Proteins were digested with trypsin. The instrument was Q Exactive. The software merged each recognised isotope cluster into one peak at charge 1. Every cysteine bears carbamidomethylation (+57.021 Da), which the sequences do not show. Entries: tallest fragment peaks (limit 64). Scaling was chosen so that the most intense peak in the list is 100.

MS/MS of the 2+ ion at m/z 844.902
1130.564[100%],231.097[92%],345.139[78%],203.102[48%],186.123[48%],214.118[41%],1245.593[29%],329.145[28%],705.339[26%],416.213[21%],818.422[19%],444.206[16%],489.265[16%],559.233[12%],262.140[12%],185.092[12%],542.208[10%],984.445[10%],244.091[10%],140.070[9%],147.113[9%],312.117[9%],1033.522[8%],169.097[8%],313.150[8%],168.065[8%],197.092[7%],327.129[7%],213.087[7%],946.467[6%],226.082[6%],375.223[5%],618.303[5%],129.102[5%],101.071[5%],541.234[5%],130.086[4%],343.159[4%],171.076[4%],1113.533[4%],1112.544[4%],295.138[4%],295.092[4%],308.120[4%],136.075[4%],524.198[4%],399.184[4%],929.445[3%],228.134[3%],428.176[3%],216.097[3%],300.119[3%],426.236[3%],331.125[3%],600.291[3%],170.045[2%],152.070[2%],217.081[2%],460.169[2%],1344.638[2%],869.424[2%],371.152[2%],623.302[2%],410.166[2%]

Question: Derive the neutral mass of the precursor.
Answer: Computed: 1687.789 Da. Method: (m/z − 1.00728) × 2.

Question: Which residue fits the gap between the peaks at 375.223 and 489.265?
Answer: A difference of 114.042 is observed; it matches asparagine (N), residue mass 114.043.

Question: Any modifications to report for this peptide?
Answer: No reportable modification.

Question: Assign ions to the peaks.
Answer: 147.113 y1; 262.140 y2; 375.223 y3; 489.265 y4; 618.303 y5; 705.339 y6; 818.422 y7; 946.467 y8; 1033.522 y9; 1130.564 y10; 1245.593 y11; 623.302 y11^2; 231.097 b2; 345.139 b3; 444.206 b4; 559.233 b5; 984.445 b9; 129.102 y1-H2O; 130.086 y1-NH3; 600.291 y5-H2O; 929.445 y8-NH3; 1112.544 y10-H2O; 1113.533 y10-NH3; 213.087 b2-H2O; 327.129 b3-H2O; 542.208 b5-NH3; 203.102 a2; 416.213 a4; 185.092 PS internal; 186.123 NV-CO internal; 214.118 NV internal; 216.097 SQ internal; 217.081 SE internal; 226.082 EN-H2O internal; 228.134 NL internal; 244.091 EN internal; 295.138 PSQ-H2O internal; 300.119 DPS internal; 313.150 PSQ internal; 329.145 NVD internal; 331.125 SEN internal; 343.159 ENV internal; 399.184 VDPS internal; 426.236 PSQL internal; 428.176 DPSQ internal; 101.071 imm(Q)

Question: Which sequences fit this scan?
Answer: TENVDPSQLSENLDK
Chance of being right: 0.99

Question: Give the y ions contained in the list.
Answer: y1, y2, y3, y4, y5, y6, y7, y8, y9, y10 and y11.

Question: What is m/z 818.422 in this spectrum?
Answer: That's y7 at m/z 818.422, in other words the last 7 residues (LSENLDK), charge 1+.